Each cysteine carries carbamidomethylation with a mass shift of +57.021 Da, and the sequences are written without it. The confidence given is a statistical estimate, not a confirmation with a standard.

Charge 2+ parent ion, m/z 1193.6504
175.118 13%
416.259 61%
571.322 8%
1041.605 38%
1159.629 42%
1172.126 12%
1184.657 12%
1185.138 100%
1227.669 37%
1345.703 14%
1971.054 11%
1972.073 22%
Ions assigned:
y1: 175.118
y4: 416.259
y11: 1041.605
y13: 1227.669
b11: 1159.629
b13: 1345.703
b20: 1971.054
parent-H2O²⁺: 1184.657
parent-NH3²⁺: 1185.138
b20+i: 1972.073
Best match: QVILGSTPLLDADAALAALDAAVR, carrying a sodium ion in place of a proton (+21.982 Da) at an undetermined site
How sure: about even, 40%
Measured neutral mass: 2385.286 Da

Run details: The biological source of the sample is Pseudomonas aeruginosa PAO1. Sample details: material: cells; medium: M9 minimal medium; time: 16 h (mid-log phase). Digested with trypsin. The mass spectrometer used for acquisition was Q Exactive.